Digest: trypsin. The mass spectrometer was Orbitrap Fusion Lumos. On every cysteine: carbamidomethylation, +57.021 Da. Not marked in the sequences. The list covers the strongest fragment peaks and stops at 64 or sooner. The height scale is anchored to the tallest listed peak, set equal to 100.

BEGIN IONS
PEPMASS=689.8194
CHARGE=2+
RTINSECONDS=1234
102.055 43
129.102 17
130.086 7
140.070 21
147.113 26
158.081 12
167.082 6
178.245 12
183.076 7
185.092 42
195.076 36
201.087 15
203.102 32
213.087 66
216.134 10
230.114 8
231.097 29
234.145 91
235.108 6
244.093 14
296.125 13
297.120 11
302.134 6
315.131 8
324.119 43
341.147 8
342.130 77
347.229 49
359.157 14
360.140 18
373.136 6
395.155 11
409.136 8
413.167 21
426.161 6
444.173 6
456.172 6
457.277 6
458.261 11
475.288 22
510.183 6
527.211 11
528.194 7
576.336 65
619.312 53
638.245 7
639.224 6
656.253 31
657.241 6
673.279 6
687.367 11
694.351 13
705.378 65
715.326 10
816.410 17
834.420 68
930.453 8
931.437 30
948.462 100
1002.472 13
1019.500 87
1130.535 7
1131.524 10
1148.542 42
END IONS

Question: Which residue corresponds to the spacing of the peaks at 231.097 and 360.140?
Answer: Difference 129.043, in line with glutamate (E) (residue mass 129.043).

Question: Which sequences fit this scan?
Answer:
#1 ETEANEETQISK	very high

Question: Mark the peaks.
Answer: a1 at 102.055, y1-H2O at 129.102, y1-NH3 at 130.086, y1 at 147.113, int. EA-H2O at 183.076, int. EA at 201.087, a2 at 203.102, b2-H2O at 213.087, y2-H2O at 216.134, int. TQ at 230.114, b2 at 231.097, y2 at 234.145, int. NE at 244.093, int. EAN-H2O at 297.120, int. TEA at 302.134, int. EAN at 315.131, int. ETQ-H2O at 341.147, b3-H2O at 342.130, y3 at 347.229, int. ETQ at 359.157, b3 at 360.140, int. NEE at 373.136, b4-H2O at 413.167, int. EANE at 444.173, y4-H2O at 457.277, y4-NH3 at 458.261, y4 at 475.288, b5-H2O at 527.211, b5-NH3 at 528.194, y5 at 576.336, b6-H2O at 656.253, b6-NH3 at 657.241, y6-H2O at 687.367, y6 at 705.378, y7-H2O at 816.410, y7 at 834.420, y8-H2O at 930.453, y8-NH3 at 931.437, y8 at 948.462, y9-NH3 at 1002.472, y9 at 1019.500, y10-H2O at 1130.535, y10-NH3 at 1131.524, y10 at 1148.542

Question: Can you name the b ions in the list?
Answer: b2 and b3.